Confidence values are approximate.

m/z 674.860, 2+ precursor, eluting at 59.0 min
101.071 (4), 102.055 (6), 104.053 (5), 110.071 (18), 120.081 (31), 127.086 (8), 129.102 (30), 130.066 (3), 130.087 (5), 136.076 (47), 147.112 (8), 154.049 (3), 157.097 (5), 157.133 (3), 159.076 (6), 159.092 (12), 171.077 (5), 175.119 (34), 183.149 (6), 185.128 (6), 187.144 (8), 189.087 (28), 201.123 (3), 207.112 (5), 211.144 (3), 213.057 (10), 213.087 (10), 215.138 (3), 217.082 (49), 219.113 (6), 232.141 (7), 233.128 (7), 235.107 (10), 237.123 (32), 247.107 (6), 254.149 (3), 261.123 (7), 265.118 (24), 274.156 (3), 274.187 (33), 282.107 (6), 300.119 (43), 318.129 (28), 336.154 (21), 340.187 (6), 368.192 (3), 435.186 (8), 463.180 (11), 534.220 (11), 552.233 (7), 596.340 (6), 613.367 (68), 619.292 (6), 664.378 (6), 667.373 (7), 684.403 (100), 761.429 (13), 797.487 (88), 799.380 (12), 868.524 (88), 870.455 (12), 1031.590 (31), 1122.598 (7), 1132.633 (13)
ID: SETYAIAPIEVR
P(correct): 99%
Other contenders: none
Mods: none
Chemical formula: C60H97N15O20
Explained intensity: 74%
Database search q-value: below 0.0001
Observed mass: 1347.705 Da
Order taken from the database: S1-E2, P8-E10
What each peak is:
- y1, 175.12
- y2, 274.19
- y5, 613.37
- y6, 684.40
- y7, 797.49
- y8, 868.52
- y9, 1031.59
- y10, 1132.63
- b2, 217.08
- b3, 318.13
- b5, 552.23
- y5-NH3, 596.34
- y6-NH3, 667.37
- b3-H2O, 300.12
- b4-H2O, 463.18
- b5-H2O, 534.22
- a2, 189.09
- internal AI-CO, 157.13
- internal PI-CO, 183.15
- internal AI, 185.13
- internal YA-CO, 207.11
- internal PI, 211.14
- internal YA, 235.11
- internal TY-CO, 237.12
- internal TY-H2O, 247.11
- internal TY, 265.12
- internal TYA, 336.15
- internal PIE, 340.19
- imm. E, 102.06
- imm. Y, 136.08

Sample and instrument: Sampled organism(s): Dreissena polymorpha. Enzyme used for proteolysis: trypsin. These spectra were measured on Q Exactive HF.